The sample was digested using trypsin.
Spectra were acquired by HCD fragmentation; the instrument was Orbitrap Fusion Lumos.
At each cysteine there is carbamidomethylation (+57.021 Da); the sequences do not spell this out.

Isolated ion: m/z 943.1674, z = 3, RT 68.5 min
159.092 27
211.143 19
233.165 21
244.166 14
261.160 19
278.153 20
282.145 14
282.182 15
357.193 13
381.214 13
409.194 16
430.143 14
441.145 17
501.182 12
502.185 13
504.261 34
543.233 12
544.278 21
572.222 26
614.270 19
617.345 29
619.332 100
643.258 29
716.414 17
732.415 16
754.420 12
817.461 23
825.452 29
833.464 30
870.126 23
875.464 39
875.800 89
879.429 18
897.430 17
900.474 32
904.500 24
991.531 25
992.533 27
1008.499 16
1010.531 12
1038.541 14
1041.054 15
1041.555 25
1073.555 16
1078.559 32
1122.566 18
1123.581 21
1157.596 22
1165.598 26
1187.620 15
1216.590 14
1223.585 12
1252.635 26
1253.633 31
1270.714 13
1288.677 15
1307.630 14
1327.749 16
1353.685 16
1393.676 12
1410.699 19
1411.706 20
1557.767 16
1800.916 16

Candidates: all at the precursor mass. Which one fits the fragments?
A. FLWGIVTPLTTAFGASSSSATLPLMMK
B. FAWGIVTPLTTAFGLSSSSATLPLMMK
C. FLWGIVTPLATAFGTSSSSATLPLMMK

Option: C; peptide: FLWGIVTPLATAFGTSSSSATLPLMMK. The b and y ions that match come to 16 for A, 10 for B and 19 for C.

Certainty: 99%
Peak identities:
159.09  imm(W)
211.14  int. PL
233.17  a2
261.16  b2
278.15  y2
282.18  int. PLA
357.19  int. LWG
409.19  y3
504.26  b4
617.35  b5
619.33  y5
716.41  b6
732.42  y6
817.46  b7
833.46  y7
904.50  y8
991.53  y9
992.53  y9 iso1
1078.56  y10
1165.60  y11
1252.64  y12
1253.63  y12 iso1
1270.71  b12
1353.69  y13
1393.68  y14-NH3
1410.70  y14
1411.71  y14 iso1
1557.77  y15